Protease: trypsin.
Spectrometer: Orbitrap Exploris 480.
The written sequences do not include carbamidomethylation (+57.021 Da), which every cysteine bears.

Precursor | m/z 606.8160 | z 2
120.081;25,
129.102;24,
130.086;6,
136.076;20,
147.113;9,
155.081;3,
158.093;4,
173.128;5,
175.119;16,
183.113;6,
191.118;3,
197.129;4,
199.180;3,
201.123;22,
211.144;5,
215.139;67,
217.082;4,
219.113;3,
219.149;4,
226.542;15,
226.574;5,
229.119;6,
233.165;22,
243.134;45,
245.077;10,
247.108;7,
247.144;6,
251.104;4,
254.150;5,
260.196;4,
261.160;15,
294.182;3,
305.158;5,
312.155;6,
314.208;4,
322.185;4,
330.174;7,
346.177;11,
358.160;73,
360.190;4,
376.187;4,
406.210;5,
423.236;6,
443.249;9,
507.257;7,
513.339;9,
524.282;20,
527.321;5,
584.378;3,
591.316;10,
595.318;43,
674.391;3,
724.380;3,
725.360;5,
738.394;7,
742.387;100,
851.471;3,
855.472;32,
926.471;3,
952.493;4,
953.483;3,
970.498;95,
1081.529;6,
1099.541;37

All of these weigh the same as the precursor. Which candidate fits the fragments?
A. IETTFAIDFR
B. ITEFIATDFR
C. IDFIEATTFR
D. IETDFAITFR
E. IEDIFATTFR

Answer: E
For the b and y ions, the match counts are 5 for A, 5 for B, 8 for C, 6 for D and 11 for E.

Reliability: 99%
Peak assignments:
742.39  y6
970.50  y8
358.16  b3
215.14  a2
243.13  b2
595.32  y5
1099.54  y9
855.47  y7
120.08  immonium F
233.17  internal IF-CO
201.12  internal DI-CO
524.28  y4
175.12  y1
261.16  internal IF
245.08  internal ED
507.26  y4-NH3
1081.53  y9-H2O
423.24  y3
229.12  internal DI
305.16  y2-NH3
725.36  y6-NH3
406.21  y3-NH3
376.19  internal DIF
952.49  y8-H2O
322.19  y2
158.09  y1-NH3
217.08  internal ED-CO
724.38  y6-H2O
219.11  internal FA
191.12  internal FA-CO